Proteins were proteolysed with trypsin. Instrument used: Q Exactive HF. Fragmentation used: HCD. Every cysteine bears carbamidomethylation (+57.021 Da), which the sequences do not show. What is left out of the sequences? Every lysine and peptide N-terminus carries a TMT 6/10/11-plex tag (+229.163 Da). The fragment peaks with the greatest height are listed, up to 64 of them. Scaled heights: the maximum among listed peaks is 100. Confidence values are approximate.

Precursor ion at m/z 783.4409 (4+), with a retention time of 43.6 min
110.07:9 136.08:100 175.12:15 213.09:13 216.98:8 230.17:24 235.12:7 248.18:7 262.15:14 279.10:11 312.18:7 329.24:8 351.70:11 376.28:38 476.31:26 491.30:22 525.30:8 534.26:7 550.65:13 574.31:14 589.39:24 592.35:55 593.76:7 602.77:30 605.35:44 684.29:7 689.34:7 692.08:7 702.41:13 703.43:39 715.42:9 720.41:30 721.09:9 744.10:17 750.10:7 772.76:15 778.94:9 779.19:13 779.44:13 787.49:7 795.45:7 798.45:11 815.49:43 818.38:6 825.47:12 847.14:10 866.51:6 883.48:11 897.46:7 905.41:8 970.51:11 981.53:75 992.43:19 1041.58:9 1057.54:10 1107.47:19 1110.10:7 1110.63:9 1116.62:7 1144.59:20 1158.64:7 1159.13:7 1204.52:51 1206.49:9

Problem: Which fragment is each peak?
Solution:
immonium Y: 136.08
y3: 592.35
b3: 605.35
b5: 815.49
y1: 376.28
y4: 720.41
b2: 476.31
tag ion: 230.17
y2: 491.30
y16^3+: 772.76
p-NH3^4+: 779.19
b4: 702.41
p-NH3^4+ 13C: 779.44
b10^3+: 550.65
b10^2+: 825.47
y5: 883.48
y6: 970.51
y4-H2O^2+: 351.70
y7: 1057.54
b18^3+: 847.14
y14^2+: 1041.58
p-H2O^4+: 778.94
b15^3+: 721.09
immonium H: 110.07
b1: 329.24
b7^2+: 525.30
y16^2+: 1158.64
a5: 787.49
b16^3+: 750.10
PH internal: 235.12
b14^3+: 692.08
y15^2+: 1110.10

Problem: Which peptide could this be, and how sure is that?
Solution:
1) VFEPLPHENKPLTLSSYQTDK - 99%

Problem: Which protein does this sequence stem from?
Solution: Cystatin-B (Cstb, P01041), residues 69 to 89.

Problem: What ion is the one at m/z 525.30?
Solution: For m/z 525.30, the assignment is b7^2+: the first 7 residues (VFEPLPH), charge 2+.

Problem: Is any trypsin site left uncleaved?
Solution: Count: 0.